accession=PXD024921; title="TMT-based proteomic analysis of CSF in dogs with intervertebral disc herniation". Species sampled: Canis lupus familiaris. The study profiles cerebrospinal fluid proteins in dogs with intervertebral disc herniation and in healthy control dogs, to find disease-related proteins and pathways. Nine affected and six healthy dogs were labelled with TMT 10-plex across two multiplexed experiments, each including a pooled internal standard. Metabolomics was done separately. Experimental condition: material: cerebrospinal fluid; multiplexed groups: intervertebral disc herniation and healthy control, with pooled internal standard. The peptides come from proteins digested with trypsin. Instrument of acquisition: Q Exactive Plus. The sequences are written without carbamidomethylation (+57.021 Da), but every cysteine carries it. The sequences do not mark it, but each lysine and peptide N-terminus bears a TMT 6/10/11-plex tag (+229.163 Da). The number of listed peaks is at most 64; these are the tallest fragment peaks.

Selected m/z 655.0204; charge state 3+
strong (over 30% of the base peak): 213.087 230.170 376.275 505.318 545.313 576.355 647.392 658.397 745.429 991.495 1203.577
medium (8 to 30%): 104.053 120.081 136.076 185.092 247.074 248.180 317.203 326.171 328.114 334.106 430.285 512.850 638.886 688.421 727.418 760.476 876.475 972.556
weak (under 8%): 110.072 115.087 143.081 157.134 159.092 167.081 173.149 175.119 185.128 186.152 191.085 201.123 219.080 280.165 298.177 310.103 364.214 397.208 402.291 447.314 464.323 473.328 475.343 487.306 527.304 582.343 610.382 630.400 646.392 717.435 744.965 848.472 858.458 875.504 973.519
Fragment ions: 213.087: internal DP | 576.355: y3 | 991.495: b7 | 376.275: y1 | 545.313: b3 | 647.392: y4 | 230.170: tag ion | 505.318: y2 | 745.429: b5 | 658.397: b4 | 1203.577: b9 | 104.053: imm(M) | 727.418: b5-H2O | 328.114: internal DPD | 185.092: internal DP-CO | 326.171: internal PDL | 876.475: b6 | 760.476: y5 | 247.074: internal MD | 317.203: b1 | 334.106: internal SMD | 972.556: y7 | 430.285: b2 | 280.165: y3-NH3++ | 875.504: y6 | 143.081: internal AA | 219.080: internal SM | 191.085: internal SM-CO | 858.458: b6-H2O | 487.306: y2-H2O | 717.435: a5 | 115.087: internal AA-CO | 397.208: internal PDLA | 201.123: internal LS | 185.128: internal LA | 848.472: a6 | 157.134: internal LA-CO | 630.400: a4 | 402.291: a2 | 527.304: b3-H2O
Shortlist:
#1 SLDLSMDPDLAAEK | secure
Modified residues: only the fixed ones
Elemental formula: C79[13C]8H145N17[15N]2O29S
Calculated mass: 1962.0385 Da
Precursor mass error: +0.4 ppm
Explained intensity: 86%
Backbone bonds with an ion: 13 of 13
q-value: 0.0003
Protein match: Angiotensinogen (AGT, A0A8C0NFU3)
Precursor neutral mass: 1962.039 Da
Stretches of unproven order: none